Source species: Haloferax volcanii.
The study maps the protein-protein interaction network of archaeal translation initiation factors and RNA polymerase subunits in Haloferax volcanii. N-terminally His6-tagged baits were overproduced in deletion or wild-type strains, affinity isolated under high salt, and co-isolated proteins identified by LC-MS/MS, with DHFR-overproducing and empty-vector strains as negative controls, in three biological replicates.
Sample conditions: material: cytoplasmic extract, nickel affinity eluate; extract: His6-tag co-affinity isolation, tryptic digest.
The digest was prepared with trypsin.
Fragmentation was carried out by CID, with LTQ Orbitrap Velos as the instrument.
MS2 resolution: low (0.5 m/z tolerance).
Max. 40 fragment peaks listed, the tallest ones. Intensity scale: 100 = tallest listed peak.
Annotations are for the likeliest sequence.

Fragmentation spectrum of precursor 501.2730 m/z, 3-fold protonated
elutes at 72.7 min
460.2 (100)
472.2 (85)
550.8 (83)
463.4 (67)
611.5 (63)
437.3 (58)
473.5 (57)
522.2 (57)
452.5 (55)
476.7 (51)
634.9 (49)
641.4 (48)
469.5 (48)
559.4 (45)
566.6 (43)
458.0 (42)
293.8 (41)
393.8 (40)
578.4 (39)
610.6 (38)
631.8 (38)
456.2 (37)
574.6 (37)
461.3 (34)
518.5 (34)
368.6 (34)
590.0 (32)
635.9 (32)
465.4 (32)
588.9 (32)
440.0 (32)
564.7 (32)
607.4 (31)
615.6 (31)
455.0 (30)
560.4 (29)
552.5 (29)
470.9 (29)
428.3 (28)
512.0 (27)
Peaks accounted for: 460.2 y4 | 559.4 y5 | 578.4 b11²⁺ | 472.2 b4 or b9²⁺ | 461.3 y4+i
Call: MKIVPDTSAVIDGR [0.90]
Calculated mass: 1500.7970 Da
Precursor mass error: +0.1 ppm
Explained intensity: 17%
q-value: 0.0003
Protein match: ATPase (cpaF, A0A6C0UNM1)
Residues: 1-14
Observed mass: 1500.797 Da
Order not fixed by the main ion series: M1-A9, D12-R14